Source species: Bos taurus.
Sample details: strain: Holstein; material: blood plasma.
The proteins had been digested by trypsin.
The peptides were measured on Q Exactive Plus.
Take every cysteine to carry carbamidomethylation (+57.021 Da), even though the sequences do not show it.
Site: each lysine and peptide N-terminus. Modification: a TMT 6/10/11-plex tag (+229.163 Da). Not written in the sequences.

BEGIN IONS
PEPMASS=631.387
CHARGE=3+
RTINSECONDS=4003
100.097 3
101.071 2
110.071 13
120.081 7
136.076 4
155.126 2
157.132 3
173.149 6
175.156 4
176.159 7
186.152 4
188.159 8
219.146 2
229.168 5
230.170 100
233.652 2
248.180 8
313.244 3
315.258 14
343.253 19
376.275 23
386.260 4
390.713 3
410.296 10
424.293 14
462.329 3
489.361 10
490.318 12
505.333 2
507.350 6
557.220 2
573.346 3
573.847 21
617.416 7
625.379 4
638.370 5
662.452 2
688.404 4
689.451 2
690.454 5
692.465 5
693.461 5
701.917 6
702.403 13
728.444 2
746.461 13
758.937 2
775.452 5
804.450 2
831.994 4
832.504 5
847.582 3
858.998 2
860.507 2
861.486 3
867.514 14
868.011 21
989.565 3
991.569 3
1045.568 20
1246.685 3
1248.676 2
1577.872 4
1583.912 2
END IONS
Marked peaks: 376.275 (y1); 489.361 (y2); 617.416 (y3); 746.461 (y4); 861.486 (y5); 1045.568 (y7); 701.917 (y8++); 775.452 (y9++); 343.253 (b1); 490.318 (b2); 847.582 (b3); 424.293 (b3++); 573.847 (b6++); 638.370 (b7++); 702.403 (b8++); 758.937 (b9++); 728.444 (y4-H2O); 315.258 (a1); 462.329 (a2); 625.379 (precursor-H2O+++); 505.333 (int FK); 557.220 (int PSDEQ); 101.071 (imm(Q)); 120.081 (imm(F)); 230.170 (tag ion)
Sequence: LFKPSDEQLK (99%)
Modified residues: only the fixed ones
Elemental formula: C79[13C]12H149N16[15N]3O23
Monoisotopic mass: 1891.1387 Da
Bond coverage: 8 of 9
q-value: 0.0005
Protein match: IGK protein (IGK, Q05B55)
Residues: 142-151
Termini: one end was not made by the enzyme
Order taken from the database: P4-S5